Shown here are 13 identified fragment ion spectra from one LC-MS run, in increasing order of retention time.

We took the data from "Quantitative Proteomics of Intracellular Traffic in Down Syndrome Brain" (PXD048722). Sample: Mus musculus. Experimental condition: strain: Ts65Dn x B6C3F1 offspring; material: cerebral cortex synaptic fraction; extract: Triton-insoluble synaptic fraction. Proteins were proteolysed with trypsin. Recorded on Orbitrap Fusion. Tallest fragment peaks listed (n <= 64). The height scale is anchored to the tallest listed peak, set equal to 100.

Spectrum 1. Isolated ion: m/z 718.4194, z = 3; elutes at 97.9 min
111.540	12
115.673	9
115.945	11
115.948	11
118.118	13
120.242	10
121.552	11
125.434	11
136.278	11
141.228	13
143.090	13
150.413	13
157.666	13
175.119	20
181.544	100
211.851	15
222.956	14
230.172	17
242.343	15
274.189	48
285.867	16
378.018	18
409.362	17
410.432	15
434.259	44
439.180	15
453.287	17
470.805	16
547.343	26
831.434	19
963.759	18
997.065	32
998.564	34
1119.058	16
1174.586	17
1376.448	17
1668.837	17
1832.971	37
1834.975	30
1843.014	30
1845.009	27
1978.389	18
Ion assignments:
* 175.119 = y1
* 274.189 = y2
* 434.259 = b1
* 547.343 = b2
* 831.434 = y7
First choice: [TMTpro]-EILTK[TMTpro]ESNVQEVR (good)
Chemical formula: C81[13C]14H163N21[15N]4O30
Monoisotopic mass: 2152.2349 Da
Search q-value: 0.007

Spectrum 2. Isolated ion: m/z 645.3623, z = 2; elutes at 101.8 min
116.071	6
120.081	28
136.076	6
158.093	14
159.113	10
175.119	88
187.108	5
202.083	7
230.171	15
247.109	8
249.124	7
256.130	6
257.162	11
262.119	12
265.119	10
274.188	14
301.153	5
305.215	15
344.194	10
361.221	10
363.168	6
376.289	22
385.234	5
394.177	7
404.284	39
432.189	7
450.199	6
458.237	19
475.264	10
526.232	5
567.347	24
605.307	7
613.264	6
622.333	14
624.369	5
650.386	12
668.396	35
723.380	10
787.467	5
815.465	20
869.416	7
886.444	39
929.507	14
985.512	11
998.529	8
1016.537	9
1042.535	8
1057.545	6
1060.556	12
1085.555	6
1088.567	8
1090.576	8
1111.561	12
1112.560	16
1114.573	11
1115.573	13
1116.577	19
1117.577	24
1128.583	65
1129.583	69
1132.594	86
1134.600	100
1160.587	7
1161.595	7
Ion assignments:
* 120.081 = F immonium
* 136.076 = Y immonium
* 158.093 = y1-17
* 159.113 = int. SV-28
* 175.119 = y1
* 187.108 = int. SV
* 202.083 = int. NS
* 247.109 = int. YT-18
* 249.124 = int. TF
* 257.162 = y2-17
* 262.119 = int. FN
* 265.119 = int. YT
* 274.188 = y2
* 301.153 = int. NSV
* 305.215 = whole tag
* 344.194 = y3-17
* 361.221 = y3
* 363.168 = int. TFN
* 376.289 = a1
* 404.284 = b1
* 450.199 = int. TFNS
* 458.237 = y4-17
* 475.264 = y4
* 526.232 = int. YTFN
* 567.347 = b2
* 605.307 = y5-17
* 622.333 = y5
* 650.386 = b3-18
* 668.396 = b3
* 723.380 = y6
* 787.467 = a4
* 815.465 = b4
* 869.416 = y7-17
* 886.444 = y7
* 929.507 = b5
* 998.529 = b6-18
* 1016.537 = b6
First choice: [TMTpro]-VYTFNSVR (firm)
Chemical formula: C53[13C]7H93N13[15N]2O16
Monoisotopic mass: 1288.7100 Da
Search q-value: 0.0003

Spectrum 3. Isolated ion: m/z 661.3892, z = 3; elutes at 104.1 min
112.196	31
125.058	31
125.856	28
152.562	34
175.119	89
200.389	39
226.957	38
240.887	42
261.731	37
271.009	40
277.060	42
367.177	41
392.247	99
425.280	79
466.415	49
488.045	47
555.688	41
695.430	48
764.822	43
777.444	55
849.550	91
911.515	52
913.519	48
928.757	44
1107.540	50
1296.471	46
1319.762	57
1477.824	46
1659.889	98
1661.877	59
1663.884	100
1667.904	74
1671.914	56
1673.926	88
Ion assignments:
* 175.119 = y1
* 392.247 = b1
* 425.280 = y4^2
* 777.444 = b6
* 849.550 = y4
* 1319.762 = y9
* 1477.824 = y11
First choice: [TMTpro]-SIGTGGIQDLK[TMTpro]ER (firm)
Chemical formula: C73[13C]14H150N20[15N]4O27
Monoisotopic mass: 1981.1453 Da
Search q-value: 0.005

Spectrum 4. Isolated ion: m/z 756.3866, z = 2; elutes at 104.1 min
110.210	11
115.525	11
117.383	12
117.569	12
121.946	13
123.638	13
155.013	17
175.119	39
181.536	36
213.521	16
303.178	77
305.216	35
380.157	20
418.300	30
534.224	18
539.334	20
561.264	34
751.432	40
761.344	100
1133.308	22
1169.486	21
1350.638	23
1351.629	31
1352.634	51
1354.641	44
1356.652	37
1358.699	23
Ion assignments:
* 175.119 = y1
* 303.178 = y2
* 305.216 = whole tag
* 418.300 = b1
* 561.264 = y4
* 751.432 = b4
* 761.344 = y6
First choice: [TMTpro]-LFADAEEEQR (firm)
Chemical formula: C59[13C]7H103N15[15N]2O23
Monoisotopic mass: 1510.7588 Da
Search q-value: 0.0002

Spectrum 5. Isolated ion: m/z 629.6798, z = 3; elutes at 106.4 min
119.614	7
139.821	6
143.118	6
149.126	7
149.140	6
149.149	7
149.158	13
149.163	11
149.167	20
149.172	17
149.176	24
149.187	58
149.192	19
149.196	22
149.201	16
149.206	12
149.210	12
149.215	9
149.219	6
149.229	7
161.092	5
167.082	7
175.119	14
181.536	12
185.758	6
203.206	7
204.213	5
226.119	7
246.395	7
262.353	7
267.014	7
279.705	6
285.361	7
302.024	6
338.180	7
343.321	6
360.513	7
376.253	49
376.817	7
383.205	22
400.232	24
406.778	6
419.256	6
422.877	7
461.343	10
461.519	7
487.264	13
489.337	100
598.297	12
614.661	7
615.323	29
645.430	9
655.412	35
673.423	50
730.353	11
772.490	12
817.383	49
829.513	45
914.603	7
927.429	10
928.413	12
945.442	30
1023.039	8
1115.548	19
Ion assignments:
* 175.119 = y1
* 226.119 = int. PQ
* 376.253 = b1
* 383.205 = y3-17
* 400.232 = y3
* 461.343 = a2
* 487.264 = y4
* 489.337 = b2
* 598.297 = y5-17
* 615.323 = y5
* 645.430 = a4
* 655.412 = b4-18
* 673.423 = b4
* 730.353 = y6
* 772.490 = b5
* 817.383 = y7
* 829.513 = b6
* 927.429 = y8-18
* 928.413 = y8-17
* 945.442 = y8
* 1115.548 = y10
First choice: [TMTpro]-ALPSVGLQSDQSPQR (firm)
Chemical formula: C74[13C]7H136N22[15N]2O27
Monoisotopic mass: 1886.0182 Da
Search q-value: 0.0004

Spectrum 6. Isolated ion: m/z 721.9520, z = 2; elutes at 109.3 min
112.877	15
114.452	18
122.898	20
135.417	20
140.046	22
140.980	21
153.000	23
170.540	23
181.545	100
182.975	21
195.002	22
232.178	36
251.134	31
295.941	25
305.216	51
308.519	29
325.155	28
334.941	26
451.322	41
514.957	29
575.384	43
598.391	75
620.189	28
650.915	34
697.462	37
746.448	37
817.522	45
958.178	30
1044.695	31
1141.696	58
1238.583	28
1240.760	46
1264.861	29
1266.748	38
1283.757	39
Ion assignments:
* 305.216 = whole tag
* 451.322 = y1
* 598.391 = y2
* 697.462 = y3
* 746.448 = b4
First choice: [TMTpro]-DARVVFK[TMTpro] (good)
Chemical formula: C54[13C]14H113N13[15N]4O16
Monoisotopic mass: 1441.8902 Da
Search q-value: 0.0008

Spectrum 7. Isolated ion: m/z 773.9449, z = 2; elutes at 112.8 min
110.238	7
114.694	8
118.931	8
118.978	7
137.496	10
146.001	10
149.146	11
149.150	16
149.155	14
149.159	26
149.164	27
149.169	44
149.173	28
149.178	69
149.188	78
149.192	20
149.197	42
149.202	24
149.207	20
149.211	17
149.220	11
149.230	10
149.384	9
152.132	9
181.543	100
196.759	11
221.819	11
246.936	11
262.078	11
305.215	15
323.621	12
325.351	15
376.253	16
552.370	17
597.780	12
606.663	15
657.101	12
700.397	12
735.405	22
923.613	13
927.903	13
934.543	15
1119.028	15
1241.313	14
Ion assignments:
* 305.215 = whole tag
* 376.253 = b1
* 552.370 = y2
* 735.405 = b4
First choice: [TMTpro]-AVMEIM[Oxidation]TK[TMTpro] (good)
Chemical formula: C55[13C]14H121N11[15N]4O19S2
Monoisotopic mass: 1545.8756 Da
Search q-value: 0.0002

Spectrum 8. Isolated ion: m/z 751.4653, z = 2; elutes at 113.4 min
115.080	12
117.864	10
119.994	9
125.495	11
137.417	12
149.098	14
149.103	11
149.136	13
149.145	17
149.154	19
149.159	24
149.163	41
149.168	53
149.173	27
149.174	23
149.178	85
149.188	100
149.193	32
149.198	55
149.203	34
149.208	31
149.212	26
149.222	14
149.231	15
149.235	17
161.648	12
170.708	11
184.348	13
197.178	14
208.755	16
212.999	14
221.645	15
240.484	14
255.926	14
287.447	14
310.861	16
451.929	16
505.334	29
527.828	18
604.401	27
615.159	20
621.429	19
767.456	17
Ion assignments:
* 505.334 = b2
* 604.401 = b3
* 621.429 = y3
* 767.456 = b4
First choice: [TMTpro]-TVVYNK[TMTpro]GL (good)
Chemical formula: C57[13C]14H118N12[15N]4O18
Monoisotopic mass: 1500.9161 Da
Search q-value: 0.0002

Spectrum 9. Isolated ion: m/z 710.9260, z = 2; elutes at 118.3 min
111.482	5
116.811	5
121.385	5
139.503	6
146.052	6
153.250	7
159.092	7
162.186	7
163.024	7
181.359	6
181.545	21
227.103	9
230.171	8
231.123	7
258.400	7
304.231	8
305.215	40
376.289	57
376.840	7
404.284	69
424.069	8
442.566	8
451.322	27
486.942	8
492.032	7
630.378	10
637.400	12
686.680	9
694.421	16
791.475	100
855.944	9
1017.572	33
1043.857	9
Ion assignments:
* 159.092 = W immonium
* 227.103 = int. PE
* 305.215 = whole tag
* 376.289 = a1
* 404.284 = b1
* 451.322 = y1
* 630.378 = b3
* 637.400 = y2
* 694.421 = y3
* 791.475 = y4
* 1017.572 = y6
First choice: [TMTpro]-VPEPGWK[TMTpro] (firm)
Chemical formula: C55[13C]14H107N11[15N]4O16
Monoisotopic mass: 1419.8371 Da
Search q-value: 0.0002

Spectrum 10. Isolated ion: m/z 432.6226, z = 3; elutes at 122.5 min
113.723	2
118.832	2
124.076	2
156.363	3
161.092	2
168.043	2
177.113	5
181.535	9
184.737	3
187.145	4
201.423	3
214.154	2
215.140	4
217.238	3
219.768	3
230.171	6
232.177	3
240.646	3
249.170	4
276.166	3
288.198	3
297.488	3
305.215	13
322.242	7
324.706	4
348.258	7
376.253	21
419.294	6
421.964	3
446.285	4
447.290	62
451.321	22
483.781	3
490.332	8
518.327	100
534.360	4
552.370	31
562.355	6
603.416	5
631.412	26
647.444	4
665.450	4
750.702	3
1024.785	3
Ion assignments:
* 187.145 = int. LT-28
* 215.140 = int. LT
* 305.215 = whole tag
* 348.258 = a1
* 376.253 = b1
* 419.294 = a2
* 447.290 = b2
* 451.321 = y1
* 490.332 = a3
* 518.327 = b3
* 534.360 = y2-18
* 552.370 = y2
* 603.416 = a4
* 631.412 = b4
* 647.444 = y3-18
* 665.450 = y3
First choice: [TMTpro]-AAALLTK[TMTpro] (firm)
Chemical formula: C47[13C]14H108N10[15N]4O15
Monoisotopic mass: 1294.8470 Da
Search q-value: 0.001

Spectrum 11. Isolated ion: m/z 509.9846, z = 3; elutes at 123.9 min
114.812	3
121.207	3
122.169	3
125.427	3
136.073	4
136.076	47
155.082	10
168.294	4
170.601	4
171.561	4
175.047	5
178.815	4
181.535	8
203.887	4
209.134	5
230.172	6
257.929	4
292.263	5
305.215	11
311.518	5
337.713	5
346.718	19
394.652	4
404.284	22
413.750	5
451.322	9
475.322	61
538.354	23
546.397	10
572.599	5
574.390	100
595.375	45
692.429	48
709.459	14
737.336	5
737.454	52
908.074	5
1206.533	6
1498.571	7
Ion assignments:
* 136.076 = Y immonium
* 155.082 = int. PG
* 305.215 = whole tag
* 337.713 = y4-18^2
* 346.718 = y4^2
* 404.284 = b1
* 451.322 = y1
* 475.322 = b2
* 538.354 = y2
* 546.397 = a3
* 574.390 = b3
* 595.375 = y3
* 692.429 = y4
* 709.459 = a4
* 737.454 = b4
First choice: [TMTpro]-VAVYVPGSK[TMTpro] (firm)
Chemical formula: C59[13C]14H120N12[15N]4O18
Monoisotopic mass: 1526.9318 Da
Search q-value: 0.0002

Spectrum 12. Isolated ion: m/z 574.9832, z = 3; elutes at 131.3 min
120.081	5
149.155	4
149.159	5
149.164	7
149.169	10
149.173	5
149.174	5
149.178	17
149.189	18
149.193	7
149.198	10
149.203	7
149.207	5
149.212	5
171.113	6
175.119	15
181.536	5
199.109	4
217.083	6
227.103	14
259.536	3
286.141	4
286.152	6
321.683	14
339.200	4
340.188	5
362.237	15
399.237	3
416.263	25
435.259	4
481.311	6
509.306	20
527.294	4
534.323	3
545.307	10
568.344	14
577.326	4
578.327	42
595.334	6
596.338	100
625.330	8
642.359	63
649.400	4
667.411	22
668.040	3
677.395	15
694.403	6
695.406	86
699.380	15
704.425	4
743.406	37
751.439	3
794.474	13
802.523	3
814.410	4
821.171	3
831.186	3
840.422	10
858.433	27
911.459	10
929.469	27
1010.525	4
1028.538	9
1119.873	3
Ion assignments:
* 120.081 = F immonium
* 171.113 = int. VA
* 175.119 = y1
* 199.109 = int. TP
* 217.083 = int. DT
* 227.103 = int. PE
* 286.141 = int. VAD
* 286.152 = y2-17
* 321.683 = y5^2
* 340.188 = int. PEL
* 362.237 = b1
* 399.237 = y3-17
* 416.263 = y3
* 481.311 = a2
* 509.306 = b2
* 527.294 = y4-18
* 545.307 = y4
* 568.344 = a3
* 578.327 = b3-18
* 596.338 = b3
* 625.330 = y5-17
* 642.359 = y5
* 667.411 = a4
* 677.395 = b4-18
* 695.406 = b4
* 743.406 = y6
* 794.474 = b5
* 840.422 = y7-18
* 858.433 = y7
* 911.459 = y8-18
* 929.469 = y8
* 1010.525 = y9-18
* 1028.538 = y9
First choice: [TMTpro]-GFSVVADTPELQR (firm)
Chemical formula: C70[13C]7H124N18[15N]2O24
Monoisotopic mass: 1721.9273 Da
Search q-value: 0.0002

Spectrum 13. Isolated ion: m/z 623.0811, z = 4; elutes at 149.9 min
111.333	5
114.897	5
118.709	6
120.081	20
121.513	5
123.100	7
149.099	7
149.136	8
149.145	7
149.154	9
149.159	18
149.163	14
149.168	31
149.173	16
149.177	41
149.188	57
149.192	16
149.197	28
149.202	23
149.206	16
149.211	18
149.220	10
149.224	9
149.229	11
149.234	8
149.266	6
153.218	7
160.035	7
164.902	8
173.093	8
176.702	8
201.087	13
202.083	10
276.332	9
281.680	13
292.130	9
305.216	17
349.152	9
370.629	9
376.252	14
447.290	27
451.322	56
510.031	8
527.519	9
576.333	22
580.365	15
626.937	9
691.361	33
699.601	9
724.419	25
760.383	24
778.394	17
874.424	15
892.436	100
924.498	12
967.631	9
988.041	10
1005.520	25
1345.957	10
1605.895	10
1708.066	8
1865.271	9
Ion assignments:
* 120.081 = F immonium
* 173.093 = int. AE-28
* 201.087 = int. AE
* 202.083 = int. SN
* 281.680 = y2-18^2
* 292.130 = int. SGF
* 305.216 = whole tag
* 349.152 = int. SGFG
* 376.252 = b1
* 447.290 = b2
* 451.322 = y1
* 576.333 = b3
* 580.365 = y2
* 691.361 = b4
* 724.419 = y4
* 760.383 = b5-18
* 778.394 = b5
* 874.424 = b6-18
* 892.436 = b6
* 924.498 = y6
* 1005.520 = b7
First choice: [TMTpro]-AAEDSNLISGFGVAEGSEK[TMTpro] (firm)
Chemical formula: C95[13C]14H175N23[15N]4O38
Monoisotopic mass: 2488.2942 Da
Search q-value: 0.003